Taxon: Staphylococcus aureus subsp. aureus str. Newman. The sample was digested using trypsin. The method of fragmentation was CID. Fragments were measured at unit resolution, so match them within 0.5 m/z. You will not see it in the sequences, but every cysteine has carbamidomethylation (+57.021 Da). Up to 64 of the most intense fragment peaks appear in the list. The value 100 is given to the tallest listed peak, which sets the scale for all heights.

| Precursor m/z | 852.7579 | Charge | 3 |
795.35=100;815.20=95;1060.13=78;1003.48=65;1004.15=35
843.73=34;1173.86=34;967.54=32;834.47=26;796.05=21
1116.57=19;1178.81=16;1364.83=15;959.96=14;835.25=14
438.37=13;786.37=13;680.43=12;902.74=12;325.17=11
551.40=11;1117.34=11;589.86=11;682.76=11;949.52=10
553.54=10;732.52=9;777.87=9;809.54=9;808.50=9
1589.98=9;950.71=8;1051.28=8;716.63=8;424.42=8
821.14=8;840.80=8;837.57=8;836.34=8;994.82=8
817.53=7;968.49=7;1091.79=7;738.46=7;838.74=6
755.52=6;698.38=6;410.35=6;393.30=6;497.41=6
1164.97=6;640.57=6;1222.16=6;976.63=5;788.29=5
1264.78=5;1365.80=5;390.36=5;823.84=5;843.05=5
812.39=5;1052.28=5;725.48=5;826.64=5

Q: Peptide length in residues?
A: 23 amino acid residues.

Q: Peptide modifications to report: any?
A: Modified: yes (a heavy SILAC label on K22 and a heavy SILAC label on K23).

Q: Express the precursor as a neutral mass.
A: 2555.252 Da [(m/z − 1.00728) × 3].

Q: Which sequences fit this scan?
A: IPNLISDDVPQGESDEDNVEVK(+8)K(+8) [high, 99%]

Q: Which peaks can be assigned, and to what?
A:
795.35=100 y14++;815.20=95 y22+++;1060.13=78 y19++;1003.48=65 y18++;1004.15=35 n/a
843.73=34 n/a;1173.86=34 y21++;967.54=32 b9+;834.47=26 n/a;796.05=21 n/a
1116.57=19 y20++;1178.81=16 y10+;1364.83=15 y12+;959.96=14 y17++;835.25=14 n/a
438.37=13 b4+;786.37=13 y14-H2O++;680.43=12 n/a;902.74=12 y16++;325.17=11 b3+
551.40=11 b5+;1117.34=11 n/a;589.86=11 y10++;682.76=11 y12++;949.52=10 b9-H2O+
553.54=10 n/a;732.52=9 y6+;777.87=9 n/a;809.54=9 n/a;808.50=9 n/a
1589.98=9 y14+;950.71=8 n/a;1051.28=8 y19-H2O++;716.63=8 n/a;424.42=8 y7++
821.14=8 n/a;840.80=8 n/a;837.57=8 n/a;836.34=8 n/a;994.82=8 n/a
817.53=7 n/a;968.49=7 b9+ isotope;1091.79=7 y9+;738.46=7 n/a;838.74=6 n/a
755.52=6 n/a;698.38=6 n/a;410.35=6 a4+;393.30=6 n/a;497.41=6 n/a
1164.97=6 n/a;640.57=6 y17+++;1222.16=6 y22++;976.63=5 y8+;788.29=5 n/a
1264.78=5 n/a;1365.80=5 y12+ isotope;390.36=5 y3+;823.84=5 n/a;843.05=5 n/a
812.39=5 n/a;1052.28=5 n/a;725.48=5 a7+;826.64=5 n/a